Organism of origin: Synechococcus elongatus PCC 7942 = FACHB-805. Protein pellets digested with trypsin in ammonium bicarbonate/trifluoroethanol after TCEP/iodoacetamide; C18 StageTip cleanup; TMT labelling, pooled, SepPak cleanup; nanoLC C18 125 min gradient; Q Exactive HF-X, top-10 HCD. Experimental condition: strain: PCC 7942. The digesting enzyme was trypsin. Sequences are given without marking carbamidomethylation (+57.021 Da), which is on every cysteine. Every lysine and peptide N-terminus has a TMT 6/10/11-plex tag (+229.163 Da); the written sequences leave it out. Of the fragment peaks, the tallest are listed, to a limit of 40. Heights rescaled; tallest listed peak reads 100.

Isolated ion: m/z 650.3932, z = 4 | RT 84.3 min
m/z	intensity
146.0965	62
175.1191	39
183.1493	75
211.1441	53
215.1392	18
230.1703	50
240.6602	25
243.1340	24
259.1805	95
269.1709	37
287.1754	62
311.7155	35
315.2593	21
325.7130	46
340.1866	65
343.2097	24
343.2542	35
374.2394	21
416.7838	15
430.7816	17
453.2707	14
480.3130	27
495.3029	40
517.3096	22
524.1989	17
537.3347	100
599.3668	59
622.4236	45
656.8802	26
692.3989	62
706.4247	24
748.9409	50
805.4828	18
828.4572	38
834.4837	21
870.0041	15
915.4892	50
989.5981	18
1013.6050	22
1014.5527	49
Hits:
  IHGLPLEIIADAINQAKPAR, probability 99%
Mods: only the fixed ones; Molecular formula: C112[13C]8H202N30[15N]2O31; Calculated monoisotopic mass: 2597.5423 Da; Precursor mass error: +0.5 ppm; Explained intensity: 65%; Backbone bonds with an ion: 14 of 19; Order not shown by the fragments: A12-I13, N14-K17, P18-A19
Fragment ions: 537.33 (b3); 183.15 (internal LP-CO); 340.19 (internal PLE); 692.40 (y11²⁺); 599.37 (y9²⁺); 211.14 (internal LP); 230.17 (cleaved tag); 748.94 (y12²⁺); 325.71 (b4²⁺); 495.30 (b7²⁺); 175.12 (y1); 269.17 (b3²⁺); 343.25 (b1); 480.31 (b2); 656.88 (y10²⁺); 240.66 (b2²⁺); 343.21 (y3); 243.13 (internal LE); 1013.61 (y7); 374.24 (b5²⁺); 315.26 (a1); 989.60 (b7); 805.48 (y13²⁺); 215.14 (internal LE-CO); 430.78 (b6²⁺); 870.00 (y14²⁺); 453.27 (internal LPLE)